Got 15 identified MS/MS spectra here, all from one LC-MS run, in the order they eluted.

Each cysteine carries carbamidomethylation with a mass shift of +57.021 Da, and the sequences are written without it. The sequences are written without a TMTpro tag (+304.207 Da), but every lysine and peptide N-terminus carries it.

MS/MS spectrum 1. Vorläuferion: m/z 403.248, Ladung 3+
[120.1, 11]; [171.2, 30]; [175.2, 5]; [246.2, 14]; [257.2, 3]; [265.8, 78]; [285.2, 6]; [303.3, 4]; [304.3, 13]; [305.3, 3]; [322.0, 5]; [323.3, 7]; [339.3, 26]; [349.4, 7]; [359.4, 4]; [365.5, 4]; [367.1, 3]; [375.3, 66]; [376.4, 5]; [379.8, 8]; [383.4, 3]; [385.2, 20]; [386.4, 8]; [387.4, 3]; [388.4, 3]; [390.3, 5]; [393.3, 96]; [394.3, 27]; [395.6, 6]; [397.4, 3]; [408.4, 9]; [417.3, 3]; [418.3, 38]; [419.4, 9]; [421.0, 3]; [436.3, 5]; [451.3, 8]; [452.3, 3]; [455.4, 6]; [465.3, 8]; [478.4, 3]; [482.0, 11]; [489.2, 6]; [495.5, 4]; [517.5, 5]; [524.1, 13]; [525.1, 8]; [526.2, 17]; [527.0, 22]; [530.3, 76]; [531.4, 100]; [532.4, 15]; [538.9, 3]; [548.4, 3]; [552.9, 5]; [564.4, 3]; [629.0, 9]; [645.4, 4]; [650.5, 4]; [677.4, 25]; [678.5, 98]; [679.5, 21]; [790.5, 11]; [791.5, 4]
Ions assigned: 175.2 y1 +R | 246.2 y2 +A | 393.3 y3 +F | 530.3 y4 +H | 265.8 y4(2+) | 677.4 y5 +F | 339.3 y5(2+) | 790.5 y6 +L | 418.3 b1 +I | 531.4 b2 +L | 678.5 b3 +F | 408.4 b4(2+) +H | 482.0 b5(2+) +F | 517.5 b6(2+) +A | 375.3 y3-H2O | 390.3 a1 | 650.5 a3 | 120.1 imm F | 376.4 y3-H2O iso1 | 394.3 y3 iso1 | 419.4 b1 iso1 | 532.4 b2 iso1 | 679.5 b3 iso1 | 791.5 y6 iso1
Match: ILFHFAR (very high)
Theoretical neutral mass: 1206.7198 Da
From protein: ADP-ribosylation factor-binding protein GGA1 (GGA1, Q9UJY5)

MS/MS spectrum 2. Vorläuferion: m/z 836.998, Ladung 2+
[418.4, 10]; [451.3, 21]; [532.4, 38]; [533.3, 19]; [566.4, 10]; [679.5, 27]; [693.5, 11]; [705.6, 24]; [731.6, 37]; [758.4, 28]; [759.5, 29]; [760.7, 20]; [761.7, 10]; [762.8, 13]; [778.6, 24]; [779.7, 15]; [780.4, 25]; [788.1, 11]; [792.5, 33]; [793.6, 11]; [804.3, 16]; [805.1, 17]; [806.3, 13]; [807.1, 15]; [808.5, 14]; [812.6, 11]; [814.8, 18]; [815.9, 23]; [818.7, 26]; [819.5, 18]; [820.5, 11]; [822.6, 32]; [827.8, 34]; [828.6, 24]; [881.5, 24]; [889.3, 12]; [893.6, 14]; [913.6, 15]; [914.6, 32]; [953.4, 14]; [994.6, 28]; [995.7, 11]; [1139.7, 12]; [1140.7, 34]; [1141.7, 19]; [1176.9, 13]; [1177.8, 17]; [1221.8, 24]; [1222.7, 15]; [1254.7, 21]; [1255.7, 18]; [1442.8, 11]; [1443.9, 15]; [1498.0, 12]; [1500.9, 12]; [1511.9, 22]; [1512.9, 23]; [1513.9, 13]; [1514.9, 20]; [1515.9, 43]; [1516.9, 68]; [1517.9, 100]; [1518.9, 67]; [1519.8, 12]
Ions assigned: 451.3 y1 +K | 693.5 y3 +NQ | 780.4 y4 +S | 881.5 y5 +T | 994.6 y6 +L | 1221.8 y8 +NI | 566.4 b2 +FN | 679.5 b3 +I | 792.5 b4 +L | 893.6 b5 +T | 827.8 p-H2O(2+) | 793.6 b4 iso1 | 995.7 y6 iso1
Match: FNILTSNQK (very high)
Theoretical neutral mass: 1671.9805 Da
From protein: Signal transducer and activator of transcription 2 (STAT2, P52630)

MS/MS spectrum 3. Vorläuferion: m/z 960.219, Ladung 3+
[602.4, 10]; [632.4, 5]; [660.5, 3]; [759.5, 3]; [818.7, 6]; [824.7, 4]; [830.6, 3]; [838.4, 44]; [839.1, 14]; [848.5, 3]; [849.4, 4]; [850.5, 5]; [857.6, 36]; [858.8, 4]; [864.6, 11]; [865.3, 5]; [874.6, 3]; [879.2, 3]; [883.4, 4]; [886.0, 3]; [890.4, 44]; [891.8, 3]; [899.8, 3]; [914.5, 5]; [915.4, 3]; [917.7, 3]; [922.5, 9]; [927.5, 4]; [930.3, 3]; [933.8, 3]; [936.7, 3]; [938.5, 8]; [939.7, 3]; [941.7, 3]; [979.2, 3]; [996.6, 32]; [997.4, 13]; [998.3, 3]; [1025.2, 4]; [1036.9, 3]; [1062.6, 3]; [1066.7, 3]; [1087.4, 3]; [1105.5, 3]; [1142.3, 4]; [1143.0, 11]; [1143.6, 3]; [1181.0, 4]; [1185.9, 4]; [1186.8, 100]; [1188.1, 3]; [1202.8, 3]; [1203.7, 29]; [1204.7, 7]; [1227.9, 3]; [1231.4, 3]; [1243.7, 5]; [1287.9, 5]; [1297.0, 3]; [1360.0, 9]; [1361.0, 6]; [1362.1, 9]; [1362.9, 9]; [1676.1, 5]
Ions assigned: 922.5 y6 | 1203.7 y9 +PPS | 602.4 y9(2+) | 818.7 y10(2+) +K | 1025.2 y13(2+) +SYY | 1231.4 y17(2+) | 660.5 b3 +LLE | 830.6 b5 +GL | 917.7 b6 +S | 1243.7 b8 +YY | 1676.1 b9 +K | 838.4 b9(2+) | 979.2 b12(2+) +PPS | 632.4 a3 | 1204.7 y9 iso1
Match: LLEGLSYYKPPSPSSAEK (high)
Theoretical neutral mass: 2877.6309 Da
From protein: Nucleoporin NUP188 (NUP188, Q5SRE5)

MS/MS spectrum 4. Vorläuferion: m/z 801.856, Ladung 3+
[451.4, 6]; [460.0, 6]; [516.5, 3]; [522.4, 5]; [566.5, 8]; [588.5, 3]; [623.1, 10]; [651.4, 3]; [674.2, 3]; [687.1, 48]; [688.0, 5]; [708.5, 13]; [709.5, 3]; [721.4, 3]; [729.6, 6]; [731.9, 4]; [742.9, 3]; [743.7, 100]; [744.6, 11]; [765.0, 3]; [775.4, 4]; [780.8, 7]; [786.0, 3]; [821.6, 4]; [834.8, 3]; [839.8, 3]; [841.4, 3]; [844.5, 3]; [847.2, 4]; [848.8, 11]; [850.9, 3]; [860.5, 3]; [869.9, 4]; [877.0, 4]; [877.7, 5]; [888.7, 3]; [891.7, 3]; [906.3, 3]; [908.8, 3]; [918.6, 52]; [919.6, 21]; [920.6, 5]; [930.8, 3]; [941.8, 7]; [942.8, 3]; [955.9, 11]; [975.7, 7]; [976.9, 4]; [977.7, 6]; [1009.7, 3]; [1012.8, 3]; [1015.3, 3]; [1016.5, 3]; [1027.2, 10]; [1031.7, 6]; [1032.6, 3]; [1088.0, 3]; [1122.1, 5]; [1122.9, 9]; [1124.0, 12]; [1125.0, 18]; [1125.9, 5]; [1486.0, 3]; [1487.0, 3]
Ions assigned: 451.4 y1 +K | 522.4 y2 +A | 651.4 y3 +E | 708.5 y4 +G | 821.6 y5 +I | 918.6 y6 +P | 1031.7 y7 +L | 516.5 y7(2+) | 566.5 b5(2+) | 623.1 b6(2+) +L | 687.1 b7(2+) +Q | 1486.0 b8 +L | 743.7 b8(2+) | 848.8 b10(2+) +PI | 941.8 b12(2+) +GE | 888.7 b3-NH3 | 709.5 y4 iso1 | 919.6 y6 iso1 | 1032.6 y7 iso1 | 1487.0 b8 iso1
Match: AKPLLLQLPIGEAK (very high)
Theoretical neutral mass: 2402.5446 Da
From protein: Ribosome-releasing factor 2, mitochondrial (GFM2, Q969S9)

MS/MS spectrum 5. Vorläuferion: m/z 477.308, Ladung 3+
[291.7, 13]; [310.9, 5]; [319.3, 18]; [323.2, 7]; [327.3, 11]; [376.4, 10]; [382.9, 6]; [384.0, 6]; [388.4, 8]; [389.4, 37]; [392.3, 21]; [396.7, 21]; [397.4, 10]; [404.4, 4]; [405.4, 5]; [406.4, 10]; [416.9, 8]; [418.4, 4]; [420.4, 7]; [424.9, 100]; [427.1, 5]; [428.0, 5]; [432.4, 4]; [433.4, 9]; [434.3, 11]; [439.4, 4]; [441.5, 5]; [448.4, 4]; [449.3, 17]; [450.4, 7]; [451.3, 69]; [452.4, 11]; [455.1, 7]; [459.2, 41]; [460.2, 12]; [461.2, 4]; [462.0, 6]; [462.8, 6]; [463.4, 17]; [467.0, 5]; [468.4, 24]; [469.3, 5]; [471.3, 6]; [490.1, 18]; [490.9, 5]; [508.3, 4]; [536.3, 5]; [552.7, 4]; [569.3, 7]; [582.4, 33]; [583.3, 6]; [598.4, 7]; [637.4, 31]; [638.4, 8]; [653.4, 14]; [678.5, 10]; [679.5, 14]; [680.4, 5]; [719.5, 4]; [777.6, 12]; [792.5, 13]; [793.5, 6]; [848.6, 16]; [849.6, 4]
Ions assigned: 451.3 y1 +K | 582.4 y2 +M | 291.7 y2(2+) | 653.4 y3 +A | 327.3 y3(2+) | 418.4 b1 +L | 678.5 b3 +IF | 777.6 b4 +V | 389.4 b4(2+) | 848.6 b5 +A | 424.9 b5(2+) | 433.4 y1-H2O | 434.3 y1-NH3 | 452.4 y1 iso1 | 583.3 y2 iso1 | 849.6 b5 iso1
Match: LIFVAMK (very high)
Theoretical neutral mass: 1428.9024 Da
From protein: Trimeric intracellular cation channel type A (TMEM38A, Q9H6F2)

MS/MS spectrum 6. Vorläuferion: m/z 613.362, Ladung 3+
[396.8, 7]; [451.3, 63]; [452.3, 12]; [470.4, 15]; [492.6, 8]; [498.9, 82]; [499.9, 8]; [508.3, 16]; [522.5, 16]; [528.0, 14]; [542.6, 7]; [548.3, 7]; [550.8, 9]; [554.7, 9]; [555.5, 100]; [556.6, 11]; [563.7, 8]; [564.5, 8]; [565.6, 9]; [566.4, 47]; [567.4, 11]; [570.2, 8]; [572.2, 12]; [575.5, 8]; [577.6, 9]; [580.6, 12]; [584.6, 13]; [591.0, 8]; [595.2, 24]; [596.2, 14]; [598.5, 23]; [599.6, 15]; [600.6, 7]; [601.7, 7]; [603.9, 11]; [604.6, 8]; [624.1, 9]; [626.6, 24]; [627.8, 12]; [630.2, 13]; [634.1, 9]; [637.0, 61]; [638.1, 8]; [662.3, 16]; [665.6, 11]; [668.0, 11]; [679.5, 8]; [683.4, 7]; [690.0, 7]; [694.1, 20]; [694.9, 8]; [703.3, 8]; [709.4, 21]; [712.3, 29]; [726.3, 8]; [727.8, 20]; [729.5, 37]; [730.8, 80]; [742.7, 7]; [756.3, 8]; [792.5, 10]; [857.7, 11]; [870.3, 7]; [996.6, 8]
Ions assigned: 451.3 y1 +K | 566.4 y2 +D | 729.5 y3 +Y | 580.6 y7(2+) | 679.5 b4 | 792.5 b5 +I | 396.8 b5(2+) | 470.4 b6(2+) +F | 996.6 b7 +G | 498.9 b7(2+) | 555.5 b8(2+) +L | 637.0 b9(2+) +Y | 548.3 y2-H2O | 452.3 y1 iso1 | 567.4 y2 iso1
Match: GVFAIFGLYDK (very high)
Theoretical neutral mass: 1837.0635 Da
From protein: Glutamate receptor 4 (GRIA4, P48058)

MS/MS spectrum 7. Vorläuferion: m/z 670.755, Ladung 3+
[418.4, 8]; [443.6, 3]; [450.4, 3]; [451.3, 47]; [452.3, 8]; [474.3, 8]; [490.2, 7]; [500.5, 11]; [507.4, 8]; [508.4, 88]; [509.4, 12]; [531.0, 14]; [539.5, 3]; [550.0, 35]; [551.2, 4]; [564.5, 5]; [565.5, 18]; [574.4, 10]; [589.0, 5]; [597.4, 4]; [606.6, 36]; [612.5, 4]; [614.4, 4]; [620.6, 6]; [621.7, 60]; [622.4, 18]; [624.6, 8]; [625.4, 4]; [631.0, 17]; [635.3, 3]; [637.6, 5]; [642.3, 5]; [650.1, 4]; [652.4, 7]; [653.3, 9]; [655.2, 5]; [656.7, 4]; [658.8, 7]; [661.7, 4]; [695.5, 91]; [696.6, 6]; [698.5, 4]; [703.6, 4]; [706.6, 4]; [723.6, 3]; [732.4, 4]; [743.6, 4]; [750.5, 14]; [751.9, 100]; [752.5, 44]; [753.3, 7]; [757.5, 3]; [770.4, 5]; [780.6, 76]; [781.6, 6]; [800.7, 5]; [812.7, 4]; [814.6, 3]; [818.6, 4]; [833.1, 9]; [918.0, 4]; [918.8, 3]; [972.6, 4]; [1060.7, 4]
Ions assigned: 451.3 y1 +K | 508.4 y2 +G | 750.5 y4 +EI | 418.4 b1 +I | 474.3 b6(2+) | 1060.7 b7 +L | 531.0 b7(2+) | 574.4 b8(2+) +S | 631.0 b9(2+) +L | 695.5 b10(2+) +E | 751.9 b11(2+) +I | 780.6 b12(2+) +G | 565.5 b8-H2O(2+) | 452.3 y1 iso1 | 509.4 y2 iso1
Match: IPGIYVLSLEIGK (very high)
Theoretical neutral mass: 2009.2422 Da
From protein: Palmitoyl-protein thioesterase 1 (PPT1, P50897)

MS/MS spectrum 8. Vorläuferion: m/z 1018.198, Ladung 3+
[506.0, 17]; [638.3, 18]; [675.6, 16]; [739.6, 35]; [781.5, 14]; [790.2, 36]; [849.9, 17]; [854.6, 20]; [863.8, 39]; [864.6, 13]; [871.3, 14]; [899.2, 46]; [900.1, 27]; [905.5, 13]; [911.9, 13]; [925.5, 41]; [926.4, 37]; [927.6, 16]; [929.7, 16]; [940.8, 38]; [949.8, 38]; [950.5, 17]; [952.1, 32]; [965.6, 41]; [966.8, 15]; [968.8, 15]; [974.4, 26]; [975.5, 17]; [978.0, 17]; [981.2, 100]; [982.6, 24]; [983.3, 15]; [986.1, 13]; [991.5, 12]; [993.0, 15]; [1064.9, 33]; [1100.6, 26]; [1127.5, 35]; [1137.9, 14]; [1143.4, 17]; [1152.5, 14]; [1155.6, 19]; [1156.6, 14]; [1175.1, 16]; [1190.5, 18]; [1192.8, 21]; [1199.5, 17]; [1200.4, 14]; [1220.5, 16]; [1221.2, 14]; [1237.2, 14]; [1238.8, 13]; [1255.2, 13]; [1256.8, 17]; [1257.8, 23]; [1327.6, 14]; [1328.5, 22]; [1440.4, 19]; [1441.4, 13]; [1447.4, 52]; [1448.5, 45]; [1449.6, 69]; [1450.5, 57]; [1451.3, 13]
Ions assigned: 638.3 y6 | 925.5 y9 +SSL | 1155.6 y11 +MV | 1256.8 y12 +T | 1327.6 y13 +A | 506.0 b4(2+) | 675.6 b7(2+) +PLE | 739.6 b8(2+) +Q | 790.2 b9(2+) +T | 863.8 b10(2+) +F | 899.2 b11(2+) +A | 949.8 b12(2+) +T | 1064.9 b14(2+) +MV | 982.6 a4 | 1192.8 a6 | 1156.6 y11 iso1
Match: GSEKPLEQTFATMVSSLGSGMMR (high)
Theoretical neutral mass: 3051.5688 Da
From protein: Phosphatidylinositol-3-phosphatase SAC1 (SACM1L, Q9NTJ5)

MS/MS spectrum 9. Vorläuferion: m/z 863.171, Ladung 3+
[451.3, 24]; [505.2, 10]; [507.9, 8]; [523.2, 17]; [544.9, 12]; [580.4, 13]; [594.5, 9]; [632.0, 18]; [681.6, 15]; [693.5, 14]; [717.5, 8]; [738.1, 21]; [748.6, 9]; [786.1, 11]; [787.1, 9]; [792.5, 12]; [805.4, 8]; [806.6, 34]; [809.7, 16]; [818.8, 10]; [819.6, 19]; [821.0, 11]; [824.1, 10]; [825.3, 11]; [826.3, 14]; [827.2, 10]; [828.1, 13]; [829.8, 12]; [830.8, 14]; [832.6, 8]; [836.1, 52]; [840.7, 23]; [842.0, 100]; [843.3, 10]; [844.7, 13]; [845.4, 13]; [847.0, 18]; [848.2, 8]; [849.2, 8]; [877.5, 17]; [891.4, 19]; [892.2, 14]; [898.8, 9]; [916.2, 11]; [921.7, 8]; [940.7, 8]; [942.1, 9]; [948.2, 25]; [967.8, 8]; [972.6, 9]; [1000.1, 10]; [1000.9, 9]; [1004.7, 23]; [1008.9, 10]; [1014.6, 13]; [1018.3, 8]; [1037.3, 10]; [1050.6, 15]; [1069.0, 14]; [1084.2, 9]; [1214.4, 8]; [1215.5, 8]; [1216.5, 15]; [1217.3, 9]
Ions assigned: 451.3 y1 +K | 580.4 y2 +E | 693.5 y3 +L | 806.6 y4 +L | 877.5 y5 +A | 1014.6 y6 +H | 507.9 y6(2+) | 786.1 y11(2+) | 898.8 y13(2+) +PQ | 792.5 b4 | 594.5 b8(2+) | 948.2 b14(2+) | 1004.7 b15(2+) +L
Match: VQM(ox)LPQAVCLLHALLEK (very high)
Theoretical neutral mass: 2586.4887 Da
From protein: Laforin (EPM2A, O95278)

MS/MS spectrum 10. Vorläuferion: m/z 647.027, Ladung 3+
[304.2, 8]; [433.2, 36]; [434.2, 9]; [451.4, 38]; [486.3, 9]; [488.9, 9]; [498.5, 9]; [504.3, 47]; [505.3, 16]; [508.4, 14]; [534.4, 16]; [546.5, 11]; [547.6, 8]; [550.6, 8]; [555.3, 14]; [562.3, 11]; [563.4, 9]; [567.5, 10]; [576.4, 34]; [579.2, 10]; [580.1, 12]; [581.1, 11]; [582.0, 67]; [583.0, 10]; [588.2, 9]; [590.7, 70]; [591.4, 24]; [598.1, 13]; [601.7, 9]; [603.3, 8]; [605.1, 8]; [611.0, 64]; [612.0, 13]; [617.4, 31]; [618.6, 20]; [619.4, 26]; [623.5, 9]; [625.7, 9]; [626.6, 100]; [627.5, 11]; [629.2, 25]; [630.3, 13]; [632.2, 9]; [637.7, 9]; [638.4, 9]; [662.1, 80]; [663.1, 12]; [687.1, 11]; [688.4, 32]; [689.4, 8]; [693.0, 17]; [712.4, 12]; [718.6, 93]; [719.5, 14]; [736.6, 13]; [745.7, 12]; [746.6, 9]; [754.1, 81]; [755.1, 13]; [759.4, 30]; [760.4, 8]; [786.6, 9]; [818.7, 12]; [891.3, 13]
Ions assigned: 304.2 y2 +ER | 433.2 y3 +E | 504.3 y4 +A | 617.4 y5 +L | 688.4 y6 +A | 759.4 y7 +A | 567.5 y10(2+) +CTL | 590.7 b7(2+) | 626.6 b8(2+) +A | 662.1 b9(2+) +A | 718.6 b10(2+) +L | 818.7 b12(2+) +AE | 582.0 b7-H2O(2+) | 754.1 b11(2+) or y13(2+) | 434.2 y3 iso1 | 505.3 y4 iso1 | 689.4 y6 iso1 | 760.4 y7 iso1
Match: QLIFCTLAALAEER (very high)
Theoretical neutral mass: 1938.0569 Da
From protein: tRNA (guanine(27)-N(2))-dimethyltransferase (TRMT1L, Q7Z2T5)

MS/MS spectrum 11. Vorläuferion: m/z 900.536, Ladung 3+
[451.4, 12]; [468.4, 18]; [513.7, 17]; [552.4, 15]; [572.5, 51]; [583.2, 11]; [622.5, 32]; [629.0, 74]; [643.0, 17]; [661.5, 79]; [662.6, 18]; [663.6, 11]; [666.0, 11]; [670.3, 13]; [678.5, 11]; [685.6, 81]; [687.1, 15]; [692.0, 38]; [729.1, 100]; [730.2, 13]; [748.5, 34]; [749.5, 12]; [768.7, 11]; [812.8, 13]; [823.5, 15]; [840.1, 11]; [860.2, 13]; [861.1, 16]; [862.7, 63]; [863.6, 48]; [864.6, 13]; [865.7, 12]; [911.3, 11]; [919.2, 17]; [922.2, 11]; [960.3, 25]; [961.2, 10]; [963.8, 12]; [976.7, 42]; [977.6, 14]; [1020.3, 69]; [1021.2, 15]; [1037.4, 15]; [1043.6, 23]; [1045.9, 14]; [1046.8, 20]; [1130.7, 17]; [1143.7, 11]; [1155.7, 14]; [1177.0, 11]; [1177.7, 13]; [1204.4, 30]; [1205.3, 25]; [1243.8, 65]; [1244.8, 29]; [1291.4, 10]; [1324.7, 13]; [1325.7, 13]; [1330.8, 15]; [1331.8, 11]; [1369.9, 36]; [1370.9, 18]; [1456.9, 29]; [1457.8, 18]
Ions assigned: 451.4 y1 +K | 661.5 y3 +PL | 748.5 y4 +S | 863.6 y5 +D | 976.7 y6 +I | 1243.8 y9 +PAV | 622.5 y9(2+) | 1330.8 y10 +S | 666.0 y10(2+) | 1143.7 b8 | 572.5 b8(2+) | 629.0 b9(2+) +L | 1369.9 b10 +L | 685.6 b10(2+) | 1456.9 b11 +S | 729.1 b11(2+) | 862.7 b14(2+) +PAV | 919.2 b15(2+) +I | 1020.3 b17(2+) +DS | 768.7 b12-H2O(2+) | 662.6 y3 iso1 | 749.5 y4 iso1 | 864.6 y5 iso1 | 977.6 y6 iso1 | 1244.8 y9 iso1 | 1331.8 y10 iso1 | 1370.9 b10 iso1 | 1457.8 b11 iso1
Match: ATYFGSIVLLSPAVIDSPLK (high)
Theoretical neutral mass: 2698.5806 Da
From protein: Phospholipid transfer protein (PLTP, P55058)

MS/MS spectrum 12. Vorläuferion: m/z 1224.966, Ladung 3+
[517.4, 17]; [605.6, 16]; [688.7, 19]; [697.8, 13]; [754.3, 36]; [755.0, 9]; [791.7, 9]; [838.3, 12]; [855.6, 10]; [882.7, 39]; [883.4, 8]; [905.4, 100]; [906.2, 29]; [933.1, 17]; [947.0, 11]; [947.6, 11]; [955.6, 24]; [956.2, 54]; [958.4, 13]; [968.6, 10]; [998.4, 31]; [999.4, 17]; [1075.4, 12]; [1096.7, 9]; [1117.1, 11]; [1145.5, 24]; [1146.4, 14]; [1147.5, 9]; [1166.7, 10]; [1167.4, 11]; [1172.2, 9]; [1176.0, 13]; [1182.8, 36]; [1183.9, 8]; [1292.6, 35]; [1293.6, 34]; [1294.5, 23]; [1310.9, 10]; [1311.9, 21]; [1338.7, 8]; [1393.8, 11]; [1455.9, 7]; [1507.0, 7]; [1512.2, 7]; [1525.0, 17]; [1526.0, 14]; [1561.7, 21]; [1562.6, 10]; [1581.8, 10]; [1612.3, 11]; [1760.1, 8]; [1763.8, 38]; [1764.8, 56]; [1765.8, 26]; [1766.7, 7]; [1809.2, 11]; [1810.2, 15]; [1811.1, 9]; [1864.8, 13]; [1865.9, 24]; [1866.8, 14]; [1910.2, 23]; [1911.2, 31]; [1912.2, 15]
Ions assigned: 838.3 y6 | 998.4 y7 +C | 1145.5 y8 +F | 1292.6 y9 +F | 1763.8 y14 | 882.7 y14(2+) | 1864.8 y15 +T | 933.1 y15(2+) | 1075.4 y18(2+) +GNL | 517.4 b2 +LV | 855.6 b5 +PLQ | 968.6 b6 +I | 1096.7 b7 +Q | 605.6 b8(2+) +L | 1310.9 b9 +T | 1525.0 b11 +TL | 791.7 b12(2+) +G | 1809.2 b14 +NL | 905.4 b14(2+) | 1910.2 b15 +T | 955.6 b15(2+) | 1338.7 b22(2+) | 1561.7 y12-H2O | 1393.8 b10-H2O | 1507.0 b11-H2O | 999.4 y7 iso1 | 1146.4 y8 iso1 | 1293.6 y9 iso1 | 1526.0 b11 iso1 | 1810.2 b14 iso1 | 1911.2 b15 iso1
Match: LVPLQIQLTTLGNLTPSSTVFFCCDMQER (high)
Theoretical neutral mass: 3671.8686 Da
From protein: Isochorismatase domain-containing protein 1 (ISOC1, Q96CN7)

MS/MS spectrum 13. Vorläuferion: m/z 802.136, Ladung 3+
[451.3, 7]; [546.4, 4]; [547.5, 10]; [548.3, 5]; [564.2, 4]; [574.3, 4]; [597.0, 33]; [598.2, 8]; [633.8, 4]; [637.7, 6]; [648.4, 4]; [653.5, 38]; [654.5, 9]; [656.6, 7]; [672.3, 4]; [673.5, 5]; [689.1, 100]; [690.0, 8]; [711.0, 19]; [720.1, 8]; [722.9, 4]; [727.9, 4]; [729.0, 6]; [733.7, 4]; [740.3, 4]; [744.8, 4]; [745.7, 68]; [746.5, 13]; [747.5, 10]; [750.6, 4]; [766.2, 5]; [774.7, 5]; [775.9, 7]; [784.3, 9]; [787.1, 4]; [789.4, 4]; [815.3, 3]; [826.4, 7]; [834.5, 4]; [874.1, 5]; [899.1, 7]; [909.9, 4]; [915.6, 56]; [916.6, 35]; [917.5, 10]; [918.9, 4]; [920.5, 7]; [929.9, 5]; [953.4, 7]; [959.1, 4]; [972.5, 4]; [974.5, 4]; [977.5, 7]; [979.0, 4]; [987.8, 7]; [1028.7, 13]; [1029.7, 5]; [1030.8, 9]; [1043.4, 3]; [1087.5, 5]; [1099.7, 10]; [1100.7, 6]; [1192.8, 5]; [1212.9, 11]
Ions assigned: 648.4 y6 | 747.5 y7 +V | 915.6 y9 +PA | 1028.7 y10 +L | 1099.7 y11 +A | 1212.9 y12 +L | 656.6 y13(2+) +V | 546.4 b3 +AAV | 547.5 b8(2+) | 1192.8 b9 +V | 597.0 b9(2+) | 653.5 b10(2+) +L | 689.1 b11(2+) +A | 745.7 b12(2+) +L | 1030.8 b18(2+) | 916.6 y9 iso1 | 1029.7 y10 iso1 | 1100.7 y11 iso1
Match: AAVFDLDGVLALPAVFGVLGR (high)
Theoretical neutral mass: 2403.3851 Da
From protein: Bifunctional epoxide hydrolase 2 (EPHX2, P34913)

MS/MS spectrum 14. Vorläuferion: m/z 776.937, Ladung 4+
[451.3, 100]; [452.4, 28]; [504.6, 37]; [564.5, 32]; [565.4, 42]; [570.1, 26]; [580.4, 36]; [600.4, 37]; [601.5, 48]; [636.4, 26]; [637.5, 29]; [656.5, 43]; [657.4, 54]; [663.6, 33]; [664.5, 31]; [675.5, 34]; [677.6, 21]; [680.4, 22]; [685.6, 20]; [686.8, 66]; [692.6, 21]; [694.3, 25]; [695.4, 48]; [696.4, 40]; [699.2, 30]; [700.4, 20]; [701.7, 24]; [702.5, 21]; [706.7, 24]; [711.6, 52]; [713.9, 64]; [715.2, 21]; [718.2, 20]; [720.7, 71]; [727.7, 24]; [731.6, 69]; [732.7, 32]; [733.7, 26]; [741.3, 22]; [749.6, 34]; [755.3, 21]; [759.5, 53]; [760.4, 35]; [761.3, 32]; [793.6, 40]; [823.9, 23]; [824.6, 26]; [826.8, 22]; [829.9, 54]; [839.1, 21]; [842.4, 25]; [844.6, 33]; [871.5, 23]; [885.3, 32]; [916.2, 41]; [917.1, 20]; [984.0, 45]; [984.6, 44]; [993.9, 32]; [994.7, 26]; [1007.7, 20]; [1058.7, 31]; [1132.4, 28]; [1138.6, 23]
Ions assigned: 451.3 y1 +K | 580.4 y2 +E | 695.4 y3 +D | 842.4 y4 +F | 694.3 y9(2+) | 984.0 y15(2+) | 844.6 b5 | 1007.7 b6 +Y | 1138.6 b7 +M | 916.2 b14(2+) | 1058.7 b17(2+) +GVE | 1132.4 b18(2+) +F | 452.4 y1 iso1
Match: LAIIEYMPLLAGQLGVEFFDEK (high)
Theoretical neutral mass: 3103.7165 Da

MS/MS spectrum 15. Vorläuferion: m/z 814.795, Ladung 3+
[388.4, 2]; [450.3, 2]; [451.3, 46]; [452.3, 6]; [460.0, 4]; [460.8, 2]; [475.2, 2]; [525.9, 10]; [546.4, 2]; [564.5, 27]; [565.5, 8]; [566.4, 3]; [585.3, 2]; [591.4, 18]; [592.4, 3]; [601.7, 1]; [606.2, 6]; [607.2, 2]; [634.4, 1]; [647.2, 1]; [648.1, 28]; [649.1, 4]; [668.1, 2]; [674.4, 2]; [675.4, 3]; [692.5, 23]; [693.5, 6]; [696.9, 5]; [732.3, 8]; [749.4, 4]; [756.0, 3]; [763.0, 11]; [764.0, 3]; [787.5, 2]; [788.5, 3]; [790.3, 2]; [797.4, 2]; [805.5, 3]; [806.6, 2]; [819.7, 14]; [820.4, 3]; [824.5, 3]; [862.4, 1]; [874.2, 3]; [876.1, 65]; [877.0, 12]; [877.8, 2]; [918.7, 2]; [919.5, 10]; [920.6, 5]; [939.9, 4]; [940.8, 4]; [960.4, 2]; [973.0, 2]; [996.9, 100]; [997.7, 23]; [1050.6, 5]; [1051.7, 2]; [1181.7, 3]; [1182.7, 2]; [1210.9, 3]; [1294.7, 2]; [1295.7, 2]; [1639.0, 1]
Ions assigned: 451.3 y1 +K | 564.5 y2 +L | 692.5 y3 +Q | 805.5 y4 +L | 918.7 y5 +L | 460.0 y5(2+) | 634.4 b3 +MVV | 749.4 b4 +D | 820.4 b5 +A | 919.5 b6 +V | 1050.6 b7 +M | 525.9 b7(2+) | 1181.7 b8 +M | 591.4 b8(2+) | 1294.7 b9 +L | 648.1 b9(2+) | 819.7 b12(2+) +DDL | 876.1 b13(2+) +L | 996.9 b15(2+) +QL | 675.4 y3-NH3 | 787.5 y4-H2O | 788.5 y4-NH3 | 452.3 y1 iso1 | 565.5 y2 iso1 | 693.5 y3 iso1 | 806.6 y4 iso1 | 920.6 b6 iso1 | 1051.7 b7 iso1 | 1182.7 b8 iso1 | 1295.7 b9 iso1
Match: MVVDAVMMLDDLLQLK (very high)
Theoretical neutral mass: 2441.3593 Da
From protein: T-complex protein 1 subunit eta (CCT7, Q99832)

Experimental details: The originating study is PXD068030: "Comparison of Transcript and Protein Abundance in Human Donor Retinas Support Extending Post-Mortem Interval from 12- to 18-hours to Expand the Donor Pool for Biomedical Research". This sample is of Homo sapiens origin. Sample conditions: material: retina (macular punch inferior to fovea); mixed in multiplex: post-mortem interval 12 h and 18 h, 7 donors; fraction: high pH fraction 40% acetonitrile. Proteolysis was carried out with trypsin. MS/MS on Orbitrap Eclipse, fragmentation by CID. Fragment tolerance: 0.5 m/z.